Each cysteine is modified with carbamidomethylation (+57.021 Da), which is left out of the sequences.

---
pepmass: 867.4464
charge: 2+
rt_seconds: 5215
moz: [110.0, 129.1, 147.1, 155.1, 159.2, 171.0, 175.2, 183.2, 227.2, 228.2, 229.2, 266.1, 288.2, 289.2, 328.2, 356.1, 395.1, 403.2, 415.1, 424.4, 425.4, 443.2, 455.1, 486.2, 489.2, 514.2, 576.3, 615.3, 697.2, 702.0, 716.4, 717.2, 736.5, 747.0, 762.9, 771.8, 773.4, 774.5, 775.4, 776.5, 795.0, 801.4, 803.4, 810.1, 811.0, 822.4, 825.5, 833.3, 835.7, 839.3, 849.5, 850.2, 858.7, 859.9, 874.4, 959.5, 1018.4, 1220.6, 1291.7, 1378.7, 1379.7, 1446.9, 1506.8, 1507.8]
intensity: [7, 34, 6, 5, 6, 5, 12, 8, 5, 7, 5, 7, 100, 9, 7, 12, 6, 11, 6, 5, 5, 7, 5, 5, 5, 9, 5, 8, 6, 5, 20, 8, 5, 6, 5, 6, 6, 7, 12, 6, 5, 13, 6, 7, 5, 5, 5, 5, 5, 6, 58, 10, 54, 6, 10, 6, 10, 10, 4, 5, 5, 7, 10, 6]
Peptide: KVGASASDGSVCVLDLR
Confidence: firm, 99%
PTMs: only the fixed ones
Elemental formula: C71H124N22O26S
Calculated mass: 1732.8778 Da
Error: +0.3 ppm
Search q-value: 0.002
Neutral mass: 1732.878 Da
Order taken from the database: G3-A4, S7-D8, V13-L14
Annotation:
175.2 y1
228.2 b2
288.2 y2
328.2 a4
356.1 b4
403.2 y3
443.2 b5
486.2 a6
514.2 b6
615.3 y5
716.4 b8
717.2 b8 iso1
773.4 b9
775.4 y6
776.5 y6 iso1
803.4 y16^2
858.7 precursor-H2O^2
874.4 y7
959.5 b11
1018.4 y9
1220.6 y11
1291.7 y12
1378.7 y13
1506.8 y15
1507.8 y15 iso1

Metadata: The sample material stems from Mus musculus. The digesting enzyme was trypsin. MS/MS fragmentation: HCD. Fragment tolerance: 0.5 m/z.